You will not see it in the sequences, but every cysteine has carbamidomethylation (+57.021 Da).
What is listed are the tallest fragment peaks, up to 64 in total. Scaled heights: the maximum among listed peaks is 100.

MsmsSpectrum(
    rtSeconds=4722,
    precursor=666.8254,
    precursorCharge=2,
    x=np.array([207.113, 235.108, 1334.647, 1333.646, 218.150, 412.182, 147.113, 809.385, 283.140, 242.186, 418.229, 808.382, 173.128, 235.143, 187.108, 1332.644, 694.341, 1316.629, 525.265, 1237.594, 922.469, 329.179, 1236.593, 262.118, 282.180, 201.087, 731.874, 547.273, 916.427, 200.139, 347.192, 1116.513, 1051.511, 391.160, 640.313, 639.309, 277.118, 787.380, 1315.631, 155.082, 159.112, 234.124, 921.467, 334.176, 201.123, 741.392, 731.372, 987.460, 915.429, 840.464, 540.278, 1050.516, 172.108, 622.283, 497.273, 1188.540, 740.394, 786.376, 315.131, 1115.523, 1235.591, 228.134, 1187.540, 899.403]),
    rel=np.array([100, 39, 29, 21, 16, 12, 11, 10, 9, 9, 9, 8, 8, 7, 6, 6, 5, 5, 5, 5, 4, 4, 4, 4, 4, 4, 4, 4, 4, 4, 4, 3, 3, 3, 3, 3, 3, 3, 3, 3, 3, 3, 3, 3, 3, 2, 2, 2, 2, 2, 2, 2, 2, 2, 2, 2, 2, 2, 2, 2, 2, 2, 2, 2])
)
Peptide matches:
1. PGQEINFEAEAK (0.99)
Mods: none | Formula: C58H89N15O21 | Bond coverage: 11 of 11 | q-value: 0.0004 | Species: Cupriavidus metallidurans | Neutral mass: 1331.636 Da
Matched peaks: y1 (147.113), b2 (155.082), y2-H2O (200.139), y2-NH3 (201.123), y2 (218.150), b3 (283.140), int(GQE) (315.131), y3-H2O (329.179), y3 (347.192), int(NFE) (391.160), b4 (412.182), y4 (418.229), a5 (497.273), b5 (525.265), y5 (547.273), b6-NH3 (622.283), b6 (639.309), y6 (694.341), b7 (786.376), y7 (808.382), y8 (921.467), y9 (1050.516), y11 (1235.591), prec (1332.644)

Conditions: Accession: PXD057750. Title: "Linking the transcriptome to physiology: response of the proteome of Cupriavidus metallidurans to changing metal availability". The specimen is from Cupriavidus metallidurans CH34. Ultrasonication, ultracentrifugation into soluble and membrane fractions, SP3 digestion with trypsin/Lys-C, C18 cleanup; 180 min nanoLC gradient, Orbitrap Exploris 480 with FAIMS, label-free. The sample: medium: Tris-buffered mineral salt medium with sodium gluconate. The peptides result from digestion with trypsin. MS/MS on Orbitrap Exploris 480, fragmentation by HCD.